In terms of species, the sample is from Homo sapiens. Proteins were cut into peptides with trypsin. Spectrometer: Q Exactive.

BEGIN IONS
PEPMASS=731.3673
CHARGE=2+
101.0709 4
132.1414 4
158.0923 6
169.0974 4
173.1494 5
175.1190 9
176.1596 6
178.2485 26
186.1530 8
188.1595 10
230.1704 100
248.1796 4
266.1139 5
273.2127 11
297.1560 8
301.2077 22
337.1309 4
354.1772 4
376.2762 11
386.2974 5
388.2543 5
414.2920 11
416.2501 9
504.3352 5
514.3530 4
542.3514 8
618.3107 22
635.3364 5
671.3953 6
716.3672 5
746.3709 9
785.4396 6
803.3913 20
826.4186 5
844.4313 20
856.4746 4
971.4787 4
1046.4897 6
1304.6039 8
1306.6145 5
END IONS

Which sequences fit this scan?
[+229.1629]-WSDQGPAQTSR [secure, 99%]

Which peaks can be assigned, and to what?
101.0709 imm(Q)
158.0923 y1-NH3
175.1190 y1
230.1704 intact tag
297.1560 int PAQ
354.1772 int QGPA
388.2543 a1
416.2501 b1
618.3107 b3
716.3672 y7
746.3709 b4
803.3913 b5
826.4186 y8-H2O
844.4313 y8
971.4787 b7
1046.4897 y10

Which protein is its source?
182 kDa tankyrase-1-binding protein (TNKS1BP1, Q9C0C2), residues 1532 to 1542.

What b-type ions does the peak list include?
b1, b3, b4, b5 and b7.